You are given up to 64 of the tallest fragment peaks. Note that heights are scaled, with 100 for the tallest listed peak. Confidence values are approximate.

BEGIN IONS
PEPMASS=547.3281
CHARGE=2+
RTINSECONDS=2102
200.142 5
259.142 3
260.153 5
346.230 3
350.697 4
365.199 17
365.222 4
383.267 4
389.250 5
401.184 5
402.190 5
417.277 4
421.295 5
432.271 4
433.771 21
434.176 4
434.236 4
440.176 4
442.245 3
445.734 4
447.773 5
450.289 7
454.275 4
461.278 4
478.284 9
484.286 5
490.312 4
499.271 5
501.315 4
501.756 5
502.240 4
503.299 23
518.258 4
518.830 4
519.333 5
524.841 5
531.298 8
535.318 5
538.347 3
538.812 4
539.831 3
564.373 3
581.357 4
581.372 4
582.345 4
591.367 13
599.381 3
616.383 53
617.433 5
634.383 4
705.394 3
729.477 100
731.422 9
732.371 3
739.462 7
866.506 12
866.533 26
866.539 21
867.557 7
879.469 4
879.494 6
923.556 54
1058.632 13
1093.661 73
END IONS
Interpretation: [Carbamidomethyl]-GIHIINLTR
Probability correct: 80%
Next best: none close
Interpreted peaks: a2 at 200.142, y2-NH3 at 259.142, b3 at 365.199, y3 at 389.250, y7^2+ at 433.771, a4 at 450.289, b4 at 478.284, y8^2+ at 490.312, y4 at 503.299, p-NH3^2+ at 538.812, b5 at 591.367, y5 at 616.383, y6 at 729.477, y7 at 866.533, p at 1093.661

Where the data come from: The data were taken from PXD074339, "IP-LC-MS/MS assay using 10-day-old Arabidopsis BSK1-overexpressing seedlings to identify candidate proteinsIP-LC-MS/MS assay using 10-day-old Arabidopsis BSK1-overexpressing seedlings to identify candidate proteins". The sample material stems from Arabidopsis thaliana. Recorded for this sample: material: seedlings; time: 10 days; extract: anti-GFP immunoprecipitation. The proteins were cleaved with trypsin. These are CID spectra acquired on timsTOF Pro.